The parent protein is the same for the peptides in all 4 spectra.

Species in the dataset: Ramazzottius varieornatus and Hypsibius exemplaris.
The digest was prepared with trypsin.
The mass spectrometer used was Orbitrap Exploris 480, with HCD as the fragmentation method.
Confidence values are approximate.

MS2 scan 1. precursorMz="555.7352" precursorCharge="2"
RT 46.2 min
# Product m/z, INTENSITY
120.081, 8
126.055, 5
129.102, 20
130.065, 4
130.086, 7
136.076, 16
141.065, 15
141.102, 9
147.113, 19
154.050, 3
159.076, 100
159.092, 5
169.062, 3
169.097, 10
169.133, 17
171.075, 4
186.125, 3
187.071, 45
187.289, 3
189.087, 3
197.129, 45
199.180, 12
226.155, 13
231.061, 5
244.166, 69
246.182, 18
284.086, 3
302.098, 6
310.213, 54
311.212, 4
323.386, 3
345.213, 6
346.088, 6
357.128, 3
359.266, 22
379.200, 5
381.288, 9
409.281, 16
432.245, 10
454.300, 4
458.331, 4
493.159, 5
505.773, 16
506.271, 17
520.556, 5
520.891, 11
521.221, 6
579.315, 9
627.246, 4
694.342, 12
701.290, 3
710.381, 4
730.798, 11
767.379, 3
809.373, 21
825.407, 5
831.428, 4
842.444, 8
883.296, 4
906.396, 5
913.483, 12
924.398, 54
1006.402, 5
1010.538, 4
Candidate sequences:
#1 DADDDFSTPK: 0.99
Explained peaks:
y1: 147.11
y2: 244.17
y3: 345.21
y4: 432.25
y5: 579.32
y6: 694.34
y7: 809.37
y8: 924.40
b2: 187.07
b3: 302.10
y1-H2O: 129.10
y1-NH3: 130.09
y2-H2O: 226.16
b2-H2O: 169.06
b3-H2O: 284.09
a2: 159.08
int(ST-H2O): 171.08
int(ST): 189.09
int(DD): 231.06
int(DDD): 346.09
int(DDDF): 493.16
imm F: 120.08

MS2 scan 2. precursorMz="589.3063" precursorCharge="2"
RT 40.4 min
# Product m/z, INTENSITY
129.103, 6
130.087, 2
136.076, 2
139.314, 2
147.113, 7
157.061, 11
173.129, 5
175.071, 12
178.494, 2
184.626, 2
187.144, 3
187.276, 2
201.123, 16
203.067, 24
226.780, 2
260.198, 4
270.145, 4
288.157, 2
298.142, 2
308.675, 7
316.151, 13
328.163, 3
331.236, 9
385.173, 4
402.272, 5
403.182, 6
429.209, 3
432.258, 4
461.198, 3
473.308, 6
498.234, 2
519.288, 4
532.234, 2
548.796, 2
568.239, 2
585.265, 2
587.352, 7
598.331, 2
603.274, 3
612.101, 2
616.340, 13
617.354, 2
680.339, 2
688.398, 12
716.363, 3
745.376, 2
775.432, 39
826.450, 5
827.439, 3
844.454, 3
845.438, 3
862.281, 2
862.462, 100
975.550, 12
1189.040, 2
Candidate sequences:
#1 SDISSTNAAALK: 0.99
Explained peaks:
y1: 147.11
y2: 260.20
y3: 331.24
y4: 402.27
y5: 473.31
y6: 587.35
y7: 688.40
y8: 775.43
y9: 862.46
y10: 975.55
b2: 203.07
b3: 316.15
b4: 403.18
y1-H2O: 129.10
y1-NH3: 130.09
y9-H2O: 844.45
y9-NH3: 845.44
b3-H2O: 298.14
b4-H2O: 385.17
a2: 175.07
a3: 288.16
int(IS-CO): 173.13
int(IS): 201.12
int(NAAA): 328.16

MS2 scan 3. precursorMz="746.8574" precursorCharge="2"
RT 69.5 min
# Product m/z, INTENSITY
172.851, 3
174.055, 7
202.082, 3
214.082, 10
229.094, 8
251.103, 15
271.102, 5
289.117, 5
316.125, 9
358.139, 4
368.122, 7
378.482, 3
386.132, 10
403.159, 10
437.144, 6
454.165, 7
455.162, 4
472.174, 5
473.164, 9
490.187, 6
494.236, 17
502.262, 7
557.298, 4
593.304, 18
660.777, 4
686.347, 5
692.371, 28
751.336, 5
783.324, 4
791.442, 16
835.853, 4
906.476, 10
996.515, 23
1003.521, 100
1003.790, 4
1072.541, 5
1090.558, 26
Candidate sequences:
#1 SSGGNSPDVVVRDFG: 0.99
Explained peaks:
y4: 494.24
y5: 593.30
y6: 692.37
y7: 791.44
y8: 906.48
y9: 1003.52
y9++: 502.26
y10: 1090.56
b4: 289.12
b5: 403.16
b6: 490.19
y10-H2O: 1072.54
b3-H2O: 214.08
b4-H2O: 271.10
b5-NH3: 386.13
b6-H2O: 472.17
b6-NH3: 473.16
b9-H2O: 783.32
int(NS): 202.08
int(GGN): 229.09
int(SGGN): 316.13

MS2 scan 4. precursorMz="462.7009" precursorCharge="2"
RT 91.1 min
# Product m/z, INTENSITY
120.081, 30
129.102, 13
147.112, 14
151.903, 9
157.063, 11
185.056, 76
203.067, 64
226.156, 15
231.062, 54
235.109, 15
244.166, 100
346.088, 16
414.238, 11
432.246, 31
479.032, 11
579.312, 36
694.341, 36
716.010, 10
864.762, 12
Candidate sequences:
#1 DDDFSTPK: 0.99
Explained peaks:
y1: 147.11
y2: 244.17
y4: 432.25
y5: 579.31
y6: 694.34
b2: 231.06
b3: 346.09
y1-H2O: 129.10
y2-H2O: 226.16
y4-H2O: 414.24
a2: 203.07
int(FS): 235.11
imm F: 120.08

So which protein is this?
Metalloendopeptidase (RvY_04440-1, A0A1D1UYF1, Ramazzottius varieornatus).

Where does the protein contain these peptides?
SSGGNSPDVVVRDFG (21-35), DADDDFSTPK (60-69), DDDFSTPK (62-69), SDISSTNAAALK (84-95).

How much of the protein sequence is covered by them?
The peptides include 37 of the 285 residues of the protein (13%).